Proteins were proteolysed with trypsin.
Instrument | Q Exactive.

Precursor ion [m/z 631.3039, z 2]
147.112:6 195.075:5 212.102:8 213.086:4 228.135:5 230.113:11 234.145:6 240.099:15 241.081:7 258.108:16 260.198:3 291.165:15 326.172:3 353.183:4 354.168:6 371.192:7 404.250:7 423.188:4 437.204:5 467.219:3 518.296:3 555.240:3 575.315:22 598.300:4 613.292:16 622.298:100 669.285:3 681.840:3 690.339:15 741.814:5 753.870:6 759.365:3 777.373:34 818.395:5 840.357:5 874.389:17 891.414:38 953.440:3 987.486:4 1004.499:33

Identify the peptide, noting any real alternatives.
{"QELNSDGNLGSK": 0.99}

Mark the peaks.
147.112 y1
228.135 internal-LN
230.113 a2
234.145 y2
240.099 b2-H2O
241.081 b2-NH3
258.108 b2
291.165 y3
353.183 b3-H2O
354.168 b3-NH3
371.192 b3
404.250 y4
437.204 y9-H2O 2+
518.296 y5
555.240 b5-NH3
575.315 y6
622.298 precursor-H2O 2+
669.285 b6-H2O
690.339 y7
759.365 y8-H2O
777.373 y8
874.389 y9-NH3
891.414 y9
953.440 b9-H2O
1004.499 y10

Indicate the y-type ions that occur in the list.
y1, y2, y3, y4, y5, y6, y7, y8, y9 and y10.